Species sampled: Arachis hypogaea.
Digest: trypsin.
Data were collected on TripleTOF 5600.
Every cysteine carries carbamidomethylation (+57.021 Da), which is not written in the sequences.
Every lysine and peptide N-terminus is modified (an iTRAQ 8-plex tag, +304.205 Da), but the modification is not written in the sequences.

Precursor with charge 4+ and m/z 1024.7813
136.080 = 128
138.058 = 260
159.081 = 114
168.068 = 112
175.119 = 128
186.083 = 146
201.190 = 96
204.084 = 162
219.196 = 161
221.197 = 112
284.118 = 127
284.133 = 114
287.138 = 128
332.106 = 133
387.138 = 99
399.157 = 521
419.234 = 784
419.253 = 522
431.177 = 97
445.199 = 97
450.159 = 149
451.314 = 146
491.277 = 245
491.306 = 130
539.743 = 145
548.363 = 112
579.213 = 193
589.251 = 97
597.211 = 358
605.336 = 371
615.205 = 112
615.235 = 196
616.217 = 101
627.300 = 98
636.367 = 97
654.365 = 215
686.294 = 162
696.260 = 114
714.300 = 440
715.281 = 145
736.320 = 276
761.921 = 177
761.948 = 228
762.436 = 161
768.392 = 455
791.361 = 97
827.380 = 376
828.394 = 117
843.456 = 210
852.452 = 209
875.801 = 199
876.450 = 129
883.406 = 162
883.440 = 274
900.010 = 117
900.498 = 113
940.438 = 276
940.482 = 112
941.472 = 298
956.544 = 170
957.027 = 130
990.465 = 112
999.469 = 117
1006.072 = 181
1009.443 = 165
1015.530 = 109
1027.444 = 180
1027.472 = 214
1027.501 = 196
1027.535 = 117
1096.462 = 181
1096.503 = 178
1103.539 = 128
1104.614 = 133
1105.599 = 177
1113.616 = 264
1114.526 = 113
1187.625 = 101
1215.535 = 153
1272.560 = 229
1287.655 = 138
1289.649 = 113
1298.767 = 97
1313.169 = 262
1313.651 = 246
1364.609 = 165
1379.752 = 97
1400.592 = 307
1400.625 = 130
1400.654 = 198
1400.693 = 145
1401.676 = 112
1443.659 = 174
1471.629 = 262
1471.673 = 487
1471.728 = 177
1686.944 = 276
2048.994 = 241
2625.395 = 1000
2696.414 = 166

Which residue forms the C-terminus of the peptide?
That is arginine (R).

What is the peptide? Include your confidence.
WNYDGSSTGQAPGEDSEVILYPQAIFKDPFR (prob. 0.90); else NWYDGSSTGQAPGEDSEVILYPQAIFKDPFR (prob. 0.05)
Two adjacent residues could be the other way round.

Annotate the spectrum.
175.12 y1; 332.11 EDS internal; 419.23 y3; 431.18 DSEV internal; 450.16 NYDG internal; 605.34 b2; 761.95 y10²⁺; 768.39 b3; 843.46 y11²⁺; 875.80 y20³⁺; 883.44 b4; 900.01 y12²⁺; 940.44 b5; 956.54 y13²⁺; 1006.07 y14²⁺; 1009.44 b6-H2O; 1027.47 b6; 1096.50 b7-H2O; 1105.60 y16-NH3²⁺; 1113.62 y6; 1114.53 b7; 1215.54 b8; 1272.56 b9; 1313.17 y20²⁺; 1400.63 b10; 1471.67 b11; 2625.40 y20; 2696.41 y21

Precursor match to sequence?
The error is +11.8 ppm relative to the theoretical m/z of 1024.7692.

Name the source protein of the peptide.
Glutamine synthetase (Ahy_A04g021317, A0A445DJX1), residues 113 to 143 (other genes whose proteins hold it: 4).